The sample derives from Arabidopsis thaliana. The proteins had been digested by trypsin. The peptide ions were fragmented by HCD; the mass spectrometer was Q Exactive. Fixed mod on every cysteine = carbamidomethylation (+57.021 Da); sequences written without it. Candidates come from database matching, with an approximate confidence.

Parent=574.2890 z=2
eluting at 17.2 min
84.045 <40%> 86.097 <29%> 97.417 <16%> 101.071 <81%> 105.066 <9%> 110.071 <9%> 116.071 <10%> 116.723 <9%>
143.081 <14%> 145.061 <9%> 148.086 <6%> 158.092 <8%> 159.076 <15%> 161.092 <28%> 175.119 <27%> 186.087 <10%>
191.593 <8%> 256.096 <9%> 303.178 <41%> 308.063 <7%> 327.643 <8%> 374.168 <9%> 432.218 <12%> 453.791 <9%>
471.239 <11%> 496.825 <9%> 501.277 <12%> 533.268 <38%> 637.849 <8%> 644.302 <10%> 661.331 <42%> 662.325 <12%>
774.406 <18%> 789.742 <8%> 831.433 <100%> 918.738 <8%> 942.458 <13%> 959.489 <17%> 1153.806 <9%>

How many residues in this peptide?
10 residues in total.

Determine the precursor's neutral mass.
1146.563 Da, the result of (m/z minus 1.00728) times 2.

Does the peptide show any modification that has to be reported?
No, nothing to report.

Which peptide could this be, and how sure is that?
{"TSQGLETQQR": "99%"}

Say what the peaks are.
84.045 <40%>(imm(E-H2O)) 86.097 <29%>(imm(L/I)) 97.417 <16%>(?) 101.071 <81%>(imm(Q)) 105.066 <9%>(?) 110.071 <9%>(?) 116.071 <10%>(?) 116.723 <9%>(?)
143.081 <14%>(?) 145.061 <9%>(?) 148.086 <6%>(?) 158.092 <8%>(y1-NH3) 159.076 <15%>(?) 161.092 <28%>(a2) 175.119 <27%>(y1) 186.087 <10%>(QG internal)
191.593 <8%>(?) 256.096 <9%>(?) 303.178 <41%>(y2) 308.063 <7%>(?) 327.643 <8%>(?) 374.168 <9%>(b4) 432.218 <12%>(?) 453.791 <9%>(?)
471.239 <11%>(?) 496.825 <9%>(?) 501.277 <12%>(?) 533.268 <38%>(?) 637.849 <8%>(?) 644.302 <10%>(y5-NH3) 661.331 <42%>(y5) 662.325 <12%>(?)
774.406 <18%>(y6) 789.742 <8%>(?) 831.433 <100%>(y7) 918.738 <8%>(?) 942.458 <13%>(y8-NH3) 959.489 <17%>(y8) 1153.806 <9%>(?)

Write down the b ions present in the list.
b4.

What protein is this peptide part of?
Complement C3 (C3, Q2UVX4, Bos taurus), residues 646 to 655.

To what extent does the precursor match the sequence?
Error in ppm: +0.5 (calculated m/z 574.2887).